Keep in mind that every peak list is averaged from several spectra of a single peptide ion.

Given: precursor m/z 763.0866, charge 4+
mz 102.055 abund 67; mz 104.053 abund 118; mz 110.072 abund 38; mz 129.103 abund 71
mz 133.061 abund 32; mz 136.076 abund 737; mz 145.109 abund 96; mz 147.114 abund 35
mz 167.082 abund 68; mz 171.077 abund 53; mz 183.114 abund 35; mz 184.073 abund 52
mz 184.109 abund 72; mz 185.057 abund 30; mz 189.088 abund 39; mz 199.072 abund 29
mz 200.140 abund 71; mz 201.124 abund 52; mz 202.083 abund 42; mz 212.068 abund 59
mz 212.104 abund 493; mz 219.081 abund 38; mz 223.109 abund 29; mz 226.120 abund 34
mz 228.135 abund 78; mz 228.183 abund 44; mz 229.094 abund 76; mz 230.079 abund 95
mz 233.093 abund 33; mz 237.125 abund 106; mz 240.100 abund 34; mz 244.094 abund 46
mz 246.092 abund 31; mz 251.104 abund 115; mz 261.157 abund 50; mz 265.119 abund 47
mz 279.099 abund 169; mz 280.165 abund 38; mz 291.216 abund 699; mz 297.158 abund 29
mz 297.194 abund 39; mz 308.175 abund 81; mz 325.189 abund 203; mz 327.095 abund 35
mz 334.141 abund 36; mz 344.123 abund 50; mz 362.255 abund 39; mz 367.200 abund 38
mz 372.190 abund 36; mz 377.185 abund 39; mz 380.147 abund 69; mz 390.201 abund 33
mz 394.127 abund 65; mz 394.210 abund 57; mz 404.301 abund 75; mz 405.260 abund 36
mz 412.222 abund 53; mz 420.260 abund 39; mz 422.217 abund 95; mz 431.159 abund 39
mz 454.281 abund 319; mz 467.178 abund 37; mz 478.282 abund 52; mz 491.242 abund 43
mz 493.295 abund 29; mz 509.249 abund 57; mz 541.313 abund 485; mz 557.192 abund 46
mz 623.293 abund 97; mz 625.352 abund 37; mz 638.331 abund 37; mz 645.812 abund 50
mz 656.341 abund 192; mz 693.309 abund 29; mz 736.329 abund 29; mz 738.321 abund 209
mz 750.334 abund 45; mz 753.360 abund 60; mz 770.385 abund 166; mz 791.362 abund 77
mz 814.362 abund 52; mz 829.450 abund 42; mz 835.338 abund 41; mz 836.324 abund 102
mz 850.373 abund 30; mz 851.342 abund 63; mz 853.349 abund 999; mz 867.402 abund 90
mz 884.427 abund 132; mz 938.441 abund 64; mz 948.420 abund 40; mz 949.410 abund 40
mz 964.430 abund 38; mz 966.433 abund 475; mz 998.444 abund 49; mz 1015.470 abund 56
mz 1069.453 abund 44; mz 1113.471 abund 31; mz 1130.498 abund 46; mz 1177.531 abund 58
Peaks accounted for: 104.05 [imm(M)], 136.08 [imm(Y)], 145.11 [whole tag], 171.08 [internal ST-H2O], 183.11 [internal LS-H2O], 184.07 [internal NS-H2O], 184.11 [internal PN-CO], 189.09 [internal ST], 200.14 [internal NL-CO], 201.12 [internal LS], 202.08 [internal NS], 212.10 [internal PN], 223.11 [internal SY-CO], 228.14 [internal NL], 229.09 [internal NN], 230.08 [internal ND], 233.09 [internal SY-H2O], 237.13 [internal TY-CO], 246.09 [internal MN], 251.10 [internal SY], 265.12 [internal TY], 279.10 [internal YD], 291.22 [y1], 308.18 [b1], 325.19 [internal LPN], 344.12 [internal NND], 377.19 [y5-NH3 2+], 380.15 [internal TYD], 394.13 [internal DYD], 412.22 [internal PNLS], 422.22 [b2], 431.16 [internal NSND], 454.28 [y2], 467.18 [internal STYD], 491.24 [b3-H2O], 509.25 [b3], 541.31 [y3], 557.19 [internal YDYD], 623.29 [b4], 638.33 [y4-H2O], 656.34 [y4], 738.32 [b5], 753.36 [y5-NH3], 770.39 [y5], 835.34 [b6-H2O], 836.32 [b6-NH3], 853.35 [b6], 867.40 [y6-NH3], 884.43 [y6], 938.44 [a7], 948.42 [b7-H2O], 949.41 [b7-NH3], 966.43 [b7], 998.44 [y7-NH3], 1015.47 [y7], 1113.47 [y8-NH3], 1130.50 [y8], 1177.53 [b9]
Peptide: [iTRAQ4plex]-YNSNDDLPNLSTYDYDMNNDSYK[iTRAQ4plex]
Certainty: firm
Alternatives: none
PTMs: an iTRAQ 4-plex tag on the N-terminus and an iTRAQ 4-plex tag on K23
Elemental formula: C125[13C]6H189N31[15N]2O49S
Calculated mass: 3048.3175 Da
Explained intensity: 81%
Cleavages seen: 16 of 22
Residues whose order the peaks leave open: P8-N9, L10-Y15

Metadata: Source organism: Plasmodium falciparum. Fragmentation used: HCD.